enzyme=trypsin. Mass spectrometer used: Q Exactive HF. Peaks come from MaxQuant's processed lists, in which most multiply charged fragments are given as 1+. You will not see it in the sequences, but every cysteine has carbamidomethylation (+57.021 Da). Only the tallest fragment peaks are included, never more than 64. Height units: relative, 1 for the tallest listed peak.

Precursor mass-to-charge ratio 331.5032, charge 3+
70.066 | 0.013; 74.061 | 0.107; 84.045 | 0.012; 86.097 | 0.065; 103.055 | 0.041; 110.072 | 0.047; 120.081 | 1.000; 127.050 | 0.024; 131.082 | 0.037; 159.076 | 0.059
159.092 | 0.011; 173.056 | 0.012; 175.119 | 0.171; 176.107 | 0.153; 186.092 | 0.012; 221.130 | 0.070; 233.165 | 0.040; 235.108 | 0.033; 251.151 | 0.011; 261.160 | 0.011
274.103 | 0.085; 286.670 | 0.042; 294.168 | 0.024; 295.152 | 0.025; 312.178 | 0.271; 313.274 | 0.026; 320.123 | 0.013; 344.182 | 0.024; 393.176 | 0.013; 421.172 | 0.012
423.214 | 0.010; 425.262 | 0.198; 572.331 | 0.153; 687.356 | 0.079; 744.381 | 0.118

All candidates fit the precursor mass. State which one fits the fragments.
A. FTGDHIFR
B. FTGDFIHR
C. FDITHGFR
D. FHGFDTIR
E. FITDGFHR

Choice B (FTGDFIHR). Matched b and y ions by option: 8 for A, 10 for B, 2 for C, 2 for D and 4 for E.

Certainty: confident
Labelled peaks: 120.081: Imm-F | 312.178: y2 | 425.262: y3 | 175.119: y1 | 572.331: y4 | 744.381: y6 | 74.061: Imm-T | 274.103: internal-TGD | 687.356: y5 | 221.130: a2 | 86.097: Imm-L/I | 159.076: internal-TG | 110.072: Imm-H | 286.670: y4^2 | 233.165: internal-FI-28 | 131.082: internal-TG-28 | 295.152: y2-17 | 294.168: y2-18 | 344.182: y5^2 | 393.176: a4 | 320.123: internal-GDF | 173.056: internal-GD | 421.172: b4 | 251.151: internal-IH | 261.160: internal-FI | 423.214: y7^2